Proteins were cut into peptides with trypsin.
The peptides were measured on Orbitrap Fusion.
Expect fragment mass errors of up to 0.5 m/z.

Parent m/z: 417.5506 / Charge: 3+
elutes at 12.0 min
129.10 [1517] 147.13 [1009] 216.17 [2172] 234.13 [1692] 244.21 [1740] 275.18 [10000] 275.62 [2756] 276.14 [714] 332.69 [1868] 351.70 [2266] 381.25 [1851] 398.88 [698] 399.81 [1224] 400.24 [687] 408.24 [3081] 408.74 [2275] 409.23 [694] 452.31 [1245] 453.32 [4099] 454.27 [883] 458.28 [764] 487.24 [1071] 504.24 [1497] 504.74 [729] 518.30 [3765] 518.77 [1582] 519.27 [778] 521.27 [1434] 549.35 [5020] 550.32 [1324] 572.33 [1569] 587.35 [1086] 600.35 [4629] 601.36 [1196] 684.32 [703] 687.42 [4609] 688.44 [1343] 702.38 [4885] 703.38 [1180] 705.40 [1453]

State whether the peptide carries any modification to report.
None to report.

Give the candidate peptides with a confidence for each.
#1 SKIEEDPAHPK - 99%

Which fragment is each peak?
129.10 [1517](y1-18) 147.13 [1009](y1) 216.17 [2172](b2) 234.13 [1692](?) 244.21 [1740](y2) 275.18 [10000](y5^2+) 275.62 [2756](?) 276.14 [714](?) 332.69 [1868](y6^2+) 351.70 [2266](b6^2+) 381.25 [1851](y3) 398.88 [698](?) 399.81 [1224](?) 400.24 [687](b7^2+) 408.24 [3081](?) 408.74 [2275](?) 409.23 [694](?) 452.31 [1245](y4) 453.32 [4099](?) 454.27 [883](?) 458.28 [764](b4) 487.24 [1071](?) 504.24 [1497](b9^2+) 504.74 [729](?) 518.30 [3765](y9^2+) 518.77 [1582](?) 519.27 [778](?) 521.27 [1434](?) 549.35 [5020](y5) 550.32 [1324](y5 M+1) 572.33 [1569](?) 587.35 [1086](b5) 600.35 [4629](?) 601.36 [1196](?) 684.32 [703](b6-18) 687.42 [4609](?) 688.44 [1343](?) 702.38 [4885](b6) 703.38 [1180](b6 M+1) 705.40 [1453](?)

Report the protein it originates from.
Sensory transduction protein RegX3 (Blon_0362, B7GMY0, Bifidobacterium longum), residues 229 to 239.

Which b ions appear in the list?
b2, b4, b5, b6, b7 and b9.